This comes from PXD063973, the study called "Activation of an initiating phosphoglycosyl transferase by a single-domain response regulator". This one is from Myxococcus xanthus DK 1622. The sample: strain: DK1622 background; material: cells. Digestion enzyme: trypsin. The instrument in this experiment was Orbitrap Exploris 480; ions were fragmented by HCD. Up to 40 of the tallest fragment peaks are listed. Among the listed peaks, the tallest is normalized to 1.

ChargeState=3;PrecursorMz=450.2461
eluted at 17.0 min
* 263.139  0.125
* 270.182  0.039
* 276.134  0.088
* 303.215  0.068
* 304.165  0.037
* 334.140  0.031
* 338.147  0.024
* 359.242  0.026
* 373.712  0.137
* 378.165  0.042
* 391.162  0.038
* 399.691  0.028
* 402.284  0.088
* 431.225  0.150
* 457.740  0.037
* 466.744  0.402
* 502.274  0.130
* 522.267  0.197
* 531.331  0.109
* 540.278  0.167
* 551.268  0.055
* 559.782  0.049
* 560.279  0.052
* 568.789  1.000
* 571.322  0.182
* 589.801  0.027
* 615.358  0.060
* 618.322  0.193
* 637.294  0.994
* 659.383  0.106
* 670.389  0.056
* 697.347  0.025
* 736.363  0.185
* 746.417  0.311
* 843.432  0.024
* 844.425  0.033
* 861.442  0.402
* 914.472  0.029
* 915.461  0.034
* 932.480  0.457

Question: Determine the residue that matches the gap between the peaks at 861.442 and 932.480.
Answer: The separation is 71.038, consistent with alanine (A) at residue mass 71.037.

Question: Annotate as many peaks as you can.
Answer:
303.22,y_2 +KR
402.28,y_3 +V
659.38,y_5 +QE
746.42,y_6 +S
373.71,y_6²⁺
861.44,y_7 +D
431.23,y_7²⁺
932.48,y_8 +A
466.74,y_8²⁺
540.28,y_9²⁺ +F
568.79,y_10²⁺ +G
618.32,y_11²⁺ +V
270.18,b_3 +LVG
843.43,y_7-H2O
914.47,y_8-H2O
915.46,y_8-NH3
457.74,y_8-H2O²⁺
559.78,y_10-H2O²⁺
560.28,y_10-NH3²⁺
276.13,int GFA
304.17,int VGF
334.14,int FAD
391.16,int GFAD

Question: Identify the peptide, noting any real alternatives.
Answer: LVGFADSQEVKR (0.99)

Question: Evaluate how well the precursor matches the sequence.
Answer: The mass error is +1.3 ppm, as the calculated m/z is 450.2455.